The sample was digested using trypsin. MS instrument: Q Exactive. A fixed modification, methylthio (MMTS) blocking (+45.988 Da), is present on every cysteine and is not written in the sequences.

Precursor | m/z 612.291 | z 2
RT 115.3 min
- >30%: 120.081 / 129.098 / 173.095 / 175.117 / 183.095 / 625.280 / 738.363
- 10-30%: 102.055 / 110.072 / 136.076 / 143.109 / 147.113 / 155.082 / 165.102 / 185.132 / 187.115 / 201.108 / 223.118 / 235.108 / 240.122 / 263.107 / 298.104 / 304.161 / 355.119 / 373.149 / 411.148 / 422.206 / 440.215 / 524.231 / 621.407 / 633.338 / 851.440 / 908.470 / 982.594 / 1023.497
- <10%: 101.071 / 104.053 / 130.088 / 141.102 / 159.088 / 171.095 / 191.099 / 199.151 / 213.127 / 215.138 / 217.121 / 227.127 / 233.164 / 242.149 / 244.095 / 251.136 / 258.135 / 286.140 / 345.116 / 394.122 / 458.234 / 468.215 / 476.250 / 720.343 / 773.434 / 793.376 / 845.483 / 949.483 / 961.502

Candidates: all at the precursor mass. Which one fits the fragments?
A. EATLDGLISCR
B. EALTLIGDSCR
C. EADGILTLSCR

C = EADGILTLSCR. b and y ions that find a matching peak: 4 for A, 3 for B and 8 for C.

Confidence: confident
Fragment matches:
y6	738.363
y5	625.280
y1	175.117
y9	1023.497
y8	908.470
a1	102.055
y4	524.231
y3	411.148
b3-H2O	298.104
y7	851.440
DGI internal	286.140
y3-NH3	394.122